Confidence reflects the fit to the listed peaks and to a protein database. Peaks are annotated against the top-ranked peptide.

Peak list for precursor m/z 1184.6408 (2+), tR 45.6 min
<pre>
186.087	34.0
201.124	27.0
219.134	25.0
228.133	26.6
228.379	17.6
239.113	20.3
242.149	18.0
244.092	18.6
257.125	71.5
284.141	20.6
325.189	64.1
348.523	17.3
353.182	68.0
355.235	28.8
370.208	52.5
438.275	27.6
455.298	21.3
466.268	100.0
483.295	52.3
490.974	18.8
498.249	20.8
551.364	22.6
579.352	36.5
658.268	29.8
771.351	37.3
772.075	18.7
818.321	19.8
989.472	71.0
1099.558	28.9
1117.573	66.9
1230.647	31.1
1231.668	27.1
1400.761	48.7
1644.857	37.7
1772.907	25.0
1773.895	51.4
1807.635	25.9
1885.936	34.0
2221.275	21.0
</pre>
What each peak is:
y2 219.134
y9 989.472
y10 1117.573
y11 1230.647
y13 1400.761
y16 1772.907
b2 186.087
b3 257.125
b4 370.208
b5 483.295
y2-H2O 201.124
y10-H2O 1099.558
b3-H2O 239.113
b4-NH3 353.182
b5-NH3 466.268
b6-NH3 579.352
a5 455.298
int. GAL 242.149
int. QD 244.092
int. PW 284.141
int. GALL 355.235
int. PWMGGE 658.268
Potential peptides:
  QGALLLEQDGIIKPWMGGEISL, probability 90%
Modifications: none
Elemental formula: C107H174N26O32S
Precursor mass error: +6.8 ppm
Bond coverage: 10 of 21
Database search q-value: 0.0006
Neutral mass: 2367.267 Da
Order taken from the database: Q1-G2, E7-D9, G10-I11, P14-I20, S21-L22

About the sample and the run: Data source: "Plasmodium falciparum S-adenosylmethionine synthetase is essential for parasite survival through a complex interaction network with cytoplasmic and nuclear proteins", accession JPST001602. The sample: organism: Plasmodium falciparum; strain: NF54; extract: streptavidin pull-down of biotinylated proteins; method: nanoLC-MS/MS Orbitrap Exploris 480 DDA positive mode. The enzyme used for digestion was trypsin. Fragmentation | HCD.